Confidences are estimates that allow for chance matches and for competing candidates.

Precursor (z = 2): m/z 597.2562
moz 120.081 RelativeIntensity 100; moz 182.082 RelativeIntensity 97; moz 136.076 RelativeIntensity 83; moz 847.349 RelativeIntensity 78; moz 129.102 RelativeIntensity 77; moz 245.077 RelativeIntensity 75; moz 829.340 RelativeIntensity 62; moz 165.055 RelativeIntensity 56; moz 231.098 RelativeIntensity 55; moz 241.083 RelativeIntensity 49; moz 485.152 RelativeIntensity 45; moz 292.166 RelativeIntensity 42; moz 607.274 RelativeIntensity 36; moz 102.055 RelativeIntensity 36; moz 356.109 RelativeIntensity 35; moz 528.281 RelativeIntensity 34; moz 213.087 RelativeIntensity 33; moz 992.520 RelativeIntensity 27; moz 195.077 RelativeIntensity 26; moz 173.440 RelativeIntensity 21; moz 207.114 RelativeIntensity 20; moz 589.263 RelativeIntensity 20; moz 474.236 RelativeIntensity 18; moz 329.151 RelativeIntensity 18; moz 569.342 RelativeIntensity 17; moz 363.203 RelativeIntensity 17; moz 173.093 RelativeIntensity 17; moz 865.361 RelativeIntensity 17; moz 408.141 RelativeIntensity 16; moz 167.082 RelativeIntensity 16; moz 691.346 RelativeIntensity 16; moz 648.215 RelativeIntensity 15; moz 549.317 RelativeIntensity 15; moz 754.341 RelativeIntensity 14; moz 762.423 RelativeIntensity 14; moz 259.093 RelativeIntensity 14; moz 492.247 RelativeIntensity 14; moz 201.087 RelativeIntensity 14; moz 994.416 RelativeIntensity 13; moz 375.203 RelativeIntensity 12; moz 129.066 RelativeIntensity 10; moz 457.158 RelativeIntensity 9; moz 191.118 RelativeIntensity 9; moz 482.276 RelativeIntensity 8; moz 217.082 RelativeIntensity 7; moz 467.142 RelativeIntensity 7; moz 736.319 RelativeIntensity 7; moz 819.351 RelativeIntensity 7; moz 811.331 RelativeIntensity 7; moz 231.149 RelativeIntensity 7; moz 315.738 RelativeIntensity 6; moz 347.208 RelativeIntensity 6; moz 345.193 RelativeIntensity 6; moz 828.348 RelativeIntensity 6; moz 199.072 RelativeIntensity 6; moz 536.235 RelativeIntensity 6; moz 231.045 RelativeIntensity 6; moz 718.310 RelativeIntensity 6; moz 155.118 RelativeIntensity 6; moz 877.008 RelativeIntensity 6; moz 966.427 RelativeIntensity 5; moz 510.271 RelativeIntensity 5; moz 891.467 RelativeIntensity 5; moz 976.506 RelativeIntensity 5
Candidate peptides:
#1 EEDEYKAFY (almost certain, 99%)
Mods: none
Molecular formula: C55H72N10O20
Monoisotopic mass: 1192.4924 Da
Precursor error: +4.5 ppm
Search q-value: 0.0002
Protein: Endoplasmin (HSP90B1, P14625)
Measured neutral mass: 1192.498 Da
Order not shown by the fragments: D3-E4, K6-A7
Peak assignments: y1 = 182.082 | y2 = 329.151 | y4 = 528.281 | y5 = 691.346 | b2 = 259.093 | b7 = 865.361 | y4-H2O = 510.271 | b2-H2O = 241.083 | b3-H2O = 356.109 | b4-H2O = 485.152 | b5-H2O = 648.215 | b7-H2O = 847.349 | b8-H2O = 994.416 | a1 = 102.055 | a2 = 231.098 | ED-CO internal = 217.082 | ED internal = 245.077 | YK internal = 292.166 | KAF internal = 347.208 | YKA internal = 363.203 | DEY internal = 408.141 | EYKA internal = 492.247 | DEYK internal = 536.235 | immonium F = 120.081 | immonium Y = 136.076

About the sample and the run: The material is from Homo sapiens. Prep note: protease digestion skipped. These spectra were measured on Orbitrap Fusion.